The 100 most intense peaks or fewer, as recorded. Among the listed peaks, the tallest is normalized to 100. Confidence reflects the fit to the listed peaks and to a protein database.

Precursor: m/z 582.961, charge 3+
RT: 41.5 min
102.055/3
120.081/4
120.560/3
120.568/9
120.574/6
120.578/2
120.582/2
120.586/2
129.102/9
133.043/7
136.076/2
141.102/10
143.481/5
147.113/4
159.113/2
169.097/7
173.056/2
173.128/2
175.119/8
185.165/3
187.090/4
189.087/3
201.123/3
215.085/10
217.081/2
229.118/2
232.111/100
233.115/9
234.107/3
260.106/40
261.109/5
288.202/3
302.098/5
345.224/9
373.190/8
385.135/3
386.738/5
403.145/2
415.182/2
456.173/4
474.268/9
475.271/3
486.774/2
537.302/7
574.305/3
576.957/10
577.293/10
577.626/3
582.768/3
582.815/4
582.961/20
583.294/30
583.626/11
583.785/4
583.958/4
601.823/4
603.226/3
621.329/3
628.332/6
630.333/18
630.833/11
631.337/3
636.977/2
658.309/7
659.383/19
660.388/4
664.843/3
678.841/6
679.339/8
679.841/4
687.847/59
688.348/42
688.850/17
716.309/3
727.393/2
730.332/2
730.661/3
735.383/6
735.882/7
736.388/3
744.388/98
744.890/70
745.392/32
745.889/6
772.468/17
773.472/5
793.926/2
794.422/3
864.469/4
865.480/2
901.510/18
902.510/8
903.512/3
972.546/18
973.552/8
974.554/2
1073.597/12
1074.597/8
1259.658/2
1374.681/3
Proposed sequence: not identified

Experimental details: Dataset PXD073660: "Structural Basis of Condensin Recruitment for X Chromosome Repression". The biological source of the sample is Caenorhabditis elegans. Sample details: treatment: BS3 cross-linking; dose: 0.5 mM BS3; extract: in-gel trypsin digest of cross-linked bands. The protein sample was treated with trypsin for digestion. Tandem mass spectra were obtained on Orbitrap Ascend.